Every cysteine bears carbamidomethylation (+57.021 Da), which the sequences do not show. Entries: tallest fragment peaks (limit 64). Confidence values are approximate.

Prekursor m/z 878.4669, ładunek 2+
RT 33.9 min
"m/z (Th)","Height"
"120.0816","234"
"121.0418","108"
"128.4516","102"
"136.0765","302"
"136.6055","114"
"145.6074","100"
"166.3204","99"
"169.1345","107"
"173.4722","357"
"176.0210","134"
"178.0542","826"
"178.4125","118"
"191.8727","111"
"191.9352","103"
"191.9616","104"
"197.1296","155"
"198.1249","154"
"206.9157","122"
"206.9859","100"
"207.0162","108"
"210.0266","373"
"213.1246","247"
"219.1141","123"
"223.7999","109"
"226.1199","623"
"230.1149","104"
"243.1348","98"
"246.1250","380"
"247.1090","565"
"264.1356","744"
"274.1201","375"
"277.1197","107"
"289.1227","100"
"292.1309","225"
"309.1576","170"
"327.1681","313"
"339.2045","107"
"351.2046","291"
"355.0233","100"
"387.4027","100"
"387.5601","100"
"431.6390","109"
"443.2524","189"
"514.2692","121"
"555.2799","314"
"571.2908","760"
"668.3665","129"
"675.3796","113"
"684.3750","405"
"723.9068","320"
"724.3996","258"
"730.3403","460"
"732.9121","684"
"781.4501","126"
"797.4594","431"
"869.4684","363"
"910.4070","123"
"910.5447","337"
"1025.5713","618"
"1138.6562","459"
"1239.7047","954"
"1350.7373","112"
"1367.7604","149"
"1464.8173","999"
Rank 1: QYPQTLDILIGYGFK
Confidence: 0.99
Modified residues: none
Chemical formula: C84H126N18O23
Calculated mass: 1754.9243 Da
Precursor mass error: -2.9 ppm
Source protein: Putative membrane protein (KsCSTR_32020, Q1Q4S6)
Measured neutral mass: 1754.919 Da
Stretches of unproven order: Q1-Y2, G13-K15
Fragment ions: 120.08 -> F immonium, 136.08 -> Y immonium, 198.12 -> internal-PQ-CO, 226.12 -> internal-PQ, 230.11 -> internal-QT, 264.14 -> a2, 274.12 -> b2-H2O, 292.13 -> b2, 309.16 -> internal-PQT-H2O, 327.17 -> internal-PQT, 351.20 -> y3, 443.25 -> internal-TLDI, 514.27 -> y4, 555.28 -> internal-PQTLD, 571.29 -> y5, 668.37 -> internal-PQTLDI, 675.38 -> y12-H2O++, 684.38 -> y6, 723.91 -> y13-H2O++, 724.40 -> y13-NH3++, 732.91 -> y13++, 797.46 -> y7, 869.47 -> prec-H2O++, 910.54 -> y8, 1025.57 -> y9, 1138.66 -> y10, 1239.70 -> y11, 1350.74 -> y12-NH3, 1367.76 -> y12, 1464.82 -> y13

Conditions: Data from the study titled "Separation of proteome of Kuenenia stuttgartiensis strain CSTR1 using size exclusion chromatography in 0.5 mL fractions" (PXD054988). Sample from Candidatus Kuenenia stuttgartensis. Sample conditions: run type: fraction series; strain: CSTR1; material: cell extract; extract: size exclusion fraction F3 (0.5 mL); fraction: F3. enzyme=trypsin. Run on Orbitrap Fusion, fragmented with HCD.